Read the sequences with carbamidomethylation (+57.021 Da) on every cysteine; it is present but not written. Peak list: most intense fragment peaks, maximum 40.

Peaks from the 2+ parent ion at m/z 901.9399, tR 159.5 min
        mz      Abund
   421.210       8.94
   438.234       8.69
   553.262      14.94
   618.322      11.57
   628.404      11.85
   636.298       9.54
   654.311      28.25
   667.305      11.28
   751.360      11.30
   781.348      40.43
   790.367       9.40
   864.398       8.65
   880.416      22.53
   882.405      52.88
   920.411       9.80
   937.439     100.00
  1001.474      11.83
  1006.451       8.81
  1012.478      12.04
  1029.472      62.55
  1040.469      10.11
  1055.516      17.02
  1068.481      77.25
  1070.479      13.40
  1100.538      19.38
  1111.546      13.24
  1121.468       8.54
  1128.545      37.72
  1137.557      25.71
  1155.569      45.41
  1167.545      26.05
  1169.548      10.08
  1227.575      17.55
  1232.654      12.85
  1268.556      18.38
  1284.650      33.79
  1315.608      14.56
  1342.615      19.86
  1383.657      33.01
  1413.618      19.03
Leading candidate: LLYADGDEYLMISGSR
ID confidence: 0.90
Modifications: none | Formula: C79H123N19O27S | Calculated mass: 1801.8557 Da | Error: +5.3 ppm | Bonds covered: 5 of 15 | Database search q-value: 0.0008 | Observed mass: 1801.865 Da | Order not fixed by the main ion series: L1-Y3, G6-D7, E8-Y9, L10-R16
Annotation:
b(9)	1040.469
y(9)	1055.516
y(11)	1227.575
y(12)	1342.615
y(13)	1413.618

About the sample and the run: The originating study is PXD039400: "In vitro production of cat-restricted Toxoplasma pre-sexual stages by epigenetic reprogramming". The study's record names Homo sapiens and Toxoplasma gondii RH. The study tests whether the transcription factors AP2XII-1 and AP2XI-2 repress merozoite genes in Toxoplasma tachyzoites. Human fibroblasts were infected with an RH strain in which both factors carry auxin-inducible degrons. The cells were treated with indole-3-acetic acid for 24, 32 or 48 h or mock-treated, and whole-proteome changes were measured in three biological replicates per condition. Enzyme: trypsin. Measured on Q Exactive HF.